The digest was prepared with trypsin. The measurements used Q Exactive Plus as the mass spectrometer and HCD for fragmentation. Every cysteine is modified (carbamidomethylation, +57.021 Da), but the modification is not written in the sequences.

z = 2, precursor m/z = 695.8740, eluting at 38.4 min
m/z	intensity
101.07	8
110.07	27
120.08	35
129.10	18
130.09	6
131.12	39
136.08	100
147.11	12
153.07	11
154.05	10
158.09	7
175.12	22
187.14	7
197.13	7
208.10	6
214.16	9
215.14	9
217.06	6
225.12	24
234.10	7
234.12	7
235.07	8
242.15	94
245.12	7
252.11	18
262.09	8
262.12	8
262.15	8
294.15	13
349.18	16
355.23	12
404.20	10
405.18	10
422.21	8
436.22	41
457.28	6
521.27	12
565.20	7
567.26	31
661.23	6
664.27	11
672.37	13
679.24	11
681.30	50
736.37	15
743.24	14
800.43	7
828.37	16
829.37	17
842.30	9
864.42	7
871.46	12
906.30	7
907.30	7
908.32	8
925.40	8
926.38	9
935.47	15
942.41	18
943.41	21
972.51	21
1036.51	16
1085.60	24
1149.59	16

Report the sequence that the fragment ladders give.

Precursor neutral mass is 1389.733 Da (m/z 695.8740, charge state 2+).

y series, read from the C-terminus, starting from water plus a proton (19.018):
y1 147.11: +128.09 = K
y2 294.15: +147.04 = M(+15.99)
y3 422.21: +128.06 = Q
y4 521.27: +99.06 = V
y6 736.37: +215.10 = maybe N + T, or Q + S; order not shown
y7 864.42: +128.05 = Q
y8 935.47: +71.05 = A
y9 1036.51: +101.04 = T
y10 1149.59: +113.08 = L/I
Subtract the last y ion from the whole peptide (MH+): 241.15 = maybe L/I + Q; order not shown

From a start of one proton (1.007), the b ions read from the N-terminal end:
b2 242.15: +241.14 = maybe L/I + Q; order not shown
b3 355.23: +113.08 = L/I

These steps get as far as {241.14}LTAQ{215.10}VQM(+15.99)K, leaving the gaps open. L stands for leucine or isoleucine, which have the same mass.

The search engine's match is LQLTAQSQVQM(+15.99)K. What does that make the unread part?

The gap of 241.14 is LQ, calculated 241.143.
The gap of 215.10 is SQ, calculated 215.091.
Peptide mass: 1389.729 Da (calculated).

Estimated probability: 0.99
Fragment assignments: 101.07 imm(Q), 129.10 y1-H2O, 130.09 y1-NH3, 147.11 y1, 214.16 a2, 225.12 b2-NH3, 242.15 b2, 294.15 y2, 355.23 b3, 404.20 y3-H2O, 405.18 y3-NH3, 422.21 y3, 457.28 y4-CH4SO, 521.27 y4, 672.37 y6-CH4SO, 736.37 y6, 864.42 y7, 871.46 y8-CH4SO, 935.47 y8, 972.51 y9-CH4SO, 1036.51 y9, 1085.60 y10-CH4SO, 1149.59 y10
Further peaks fit a co-eluting peptide: GGHM(+15.99)DDGGYSM(+15.99)NFNMSSSR/3 at m/z 694.60, with 175.12 y1, 252.11 b3, 262.15 y2, 349.18 y3, 436.22 y4, 567.26 y5, 681.30 y6, 743.24 b8, 828.37 y7, 942.41 y8